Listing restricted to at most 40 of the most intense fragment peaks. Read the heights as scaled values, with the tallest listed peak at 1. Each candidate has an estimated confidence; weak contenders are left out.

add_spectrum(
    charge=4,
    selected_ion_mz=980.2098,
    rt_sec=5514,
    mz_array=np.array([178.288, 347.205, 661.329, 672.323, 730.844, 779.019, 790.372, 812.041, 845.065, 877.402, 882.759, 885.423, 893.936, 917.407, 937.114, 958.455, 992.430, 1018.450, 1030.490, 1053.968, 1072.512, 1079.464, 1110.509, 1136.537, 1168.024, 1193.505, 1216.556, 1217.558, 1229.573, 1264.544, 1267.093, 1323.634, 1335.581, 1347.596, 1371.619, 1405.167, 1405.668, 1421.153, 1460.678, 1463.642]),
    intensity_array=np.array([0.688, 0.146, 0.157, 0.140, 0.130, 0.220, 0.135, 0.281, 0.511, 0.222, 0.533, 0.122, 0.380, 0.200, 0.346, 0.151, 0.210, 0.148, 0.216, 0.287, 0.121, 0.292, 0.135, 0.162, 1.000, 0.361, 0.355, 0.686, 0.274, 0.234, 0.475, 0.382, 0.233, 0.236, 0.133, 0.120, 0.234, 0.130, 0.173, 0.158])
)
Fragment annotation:
347.205: y3 +SAR(me)
661.329: y6 +DAQ
790.372: y7 +E
877.402: y8 +S
992.430: y9 +D
1079.464: y10 +S
1193.505: y11 +N
1264.544: y12 +A
1335.581: y13 +A
1463.642: y14 +Q
893.936: y17++ +PLL
958.455: y18++ +E
1072.512: y20++ +DI
1136.537: y21++ +Q
1229.573: y23++ +GE
672.323: b6
917.407: b8 +NM
1030.490: b9 +L
1216.556: b11 +GE
1347.596: b12 +M
1460.678: b13 +I
885.423: y17-NH3++
Potential peptides:
1. LSNDELNMLGEMIGEQDIEPLLQAANSDSEDAQSAR(me) | 60%
2. LSNDELNMLGEMIGEQDIEPLLQAANSDSED(me)AQSAR | 25%
Protein's organism: Escherichia coli

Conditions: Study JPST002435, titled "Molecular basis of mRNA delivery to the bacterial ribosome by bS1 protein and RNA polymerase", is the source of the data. Species of origin: Escherichia coli. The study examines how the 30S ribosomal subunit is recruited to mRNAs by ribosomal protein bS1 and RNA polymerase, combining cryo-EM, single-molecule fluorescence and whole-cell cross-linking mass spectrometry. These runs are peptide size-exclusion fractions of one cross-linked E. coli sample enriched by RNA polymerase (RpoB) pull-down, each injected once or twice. The sample: fraction: peptide SEC fraction 5. Enzymatic digestion was performed using trypsin. MS/MS on Orbitrap Fusion Lumos, fragmentation by HCD.